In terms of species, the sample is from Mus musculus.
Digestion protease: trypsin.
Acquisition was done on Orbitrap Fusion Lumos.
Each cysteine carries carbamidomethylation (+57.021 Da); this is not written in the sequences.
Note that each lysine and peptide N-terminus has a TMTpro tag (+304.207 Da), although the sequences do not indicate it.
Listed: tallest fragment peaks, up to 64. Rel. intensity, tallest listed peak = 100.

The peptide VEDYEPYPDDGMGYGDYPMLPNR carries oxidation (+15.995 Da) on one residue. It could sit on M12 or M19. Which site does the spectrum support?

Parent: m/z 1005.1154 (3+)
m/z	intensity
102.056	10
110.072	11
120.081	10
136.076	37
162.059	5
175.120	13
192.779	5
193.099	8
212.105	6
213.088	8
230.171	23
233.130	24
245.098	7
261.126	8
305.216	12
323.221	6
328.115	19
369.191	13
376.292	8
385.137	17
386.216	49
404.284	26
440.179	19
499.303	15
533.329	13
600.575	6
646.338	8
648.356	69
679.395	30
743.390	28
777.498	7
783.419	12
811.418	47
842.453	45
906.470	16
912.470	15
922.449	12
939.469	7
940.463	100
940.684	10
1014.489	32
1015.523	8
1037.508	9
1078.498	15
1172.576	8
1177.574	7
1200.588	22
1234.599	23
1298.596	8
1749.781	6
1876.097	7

y6 at 743.390, y9 at 1078.498 and y11 at 1298.596 can be matched with the modification on M19, but not with it on M12. The modification is placed on M19, which gives VEDYEPYPDDGMGYGDYPM(+15.99)LPNR.

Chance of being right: 0.99
Assigned peaks: imm. E = 102.056; imm. Y = 136.076; y1 = 175.120; internal PN = 212.105; internal PD = 213.088; internal PY-CO = 233.130; internal PM(+15.99) = 245.098; internal PY = 261.126; whole tag = 305.216; internal PDD = 328.115; y3-NH3 = 369.191; a1 = 376.292; internal PDDG = 385.137; y3 = 386.216; b1 = 404.284; y4 = 499.303; b2 = 533.329; y5 = 646.338; b3 = 648.356; y6-CH4SO = 679.395; y6 = 743.390; a4 = 783.419; b4 = 811.418; y7-CH4SO = 842.453; a5 = 912.470; b5-H2O = 922.449; b5 = 940.463; b6 = 1037.508; y9 = 1078.498; y10-CH4SO = 1177.574; b7 = 1200.588; y11-CH4SO = 1234.599; y11 = 1298.596